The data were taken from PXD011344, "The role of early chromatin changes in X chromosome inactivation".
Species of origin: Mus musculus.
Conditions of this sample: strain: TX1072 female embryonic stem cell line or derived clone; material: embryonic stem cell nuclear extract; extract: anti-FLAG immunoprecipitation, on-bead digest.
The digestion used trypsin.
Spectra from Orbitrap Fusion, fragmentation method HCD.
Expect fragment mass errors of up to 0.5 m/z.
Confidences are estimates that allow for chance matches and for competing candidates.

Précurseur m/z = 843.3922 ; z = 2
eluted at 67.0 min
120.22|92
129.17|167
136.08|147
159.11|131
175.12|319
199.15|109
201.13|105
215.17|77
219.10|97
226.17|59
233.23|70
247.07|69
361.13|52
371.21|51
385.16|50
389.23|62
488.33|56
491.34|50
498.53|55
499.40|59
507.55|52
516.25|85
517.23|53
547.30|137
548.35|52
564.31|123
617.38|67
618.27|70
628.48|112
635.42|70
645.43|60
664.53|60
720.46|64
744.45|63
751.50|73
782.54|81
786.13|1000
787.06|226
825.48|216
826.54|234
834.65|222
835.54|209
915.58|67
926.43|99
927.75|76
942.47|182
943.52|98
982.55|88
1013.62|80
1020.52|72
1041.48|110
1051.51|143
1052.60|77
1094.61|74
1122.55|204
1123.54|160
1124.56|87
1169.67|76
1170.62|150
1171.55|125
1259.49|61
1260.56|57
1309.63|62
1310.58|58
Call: DMIREVCGFAPYER [99%]
Mods: none; Theoretical neutral mass: 1684.7701 Da; Precursor mass error: -0.2 ppm; Share of listed intensity explained: 58%; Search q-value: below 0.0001; From protein: Large ribosomal subunit protein eL36 (Rpl36, P47964); Residues: 42-55
Peak annotations:
120.22,imm F
136.08,imm Y
175.12,y1
219.10,a2
247.07,b2
488.33,a4
499.40,b4-17
516.25,b4
547.30,y4-17
548.35,y4-17 M+1
564.31,y4
618.27,y5-17
635.42,y5
645.43,b5
720.46,y12^2
744.45,b6
782.54,y6
786.13,y13^2
834.65,prec-18^2
942.47,y8
943.52,y8 M+1
1041.48,y9
1051.51,b9
1052.60,b9 M+1
1094.61,a10
1122.55,b10
1123.54,b10 M+1
1170.62,y10
1171.55,y10 M+1
1309.63,y11-17
1310.58,y11-17 M+1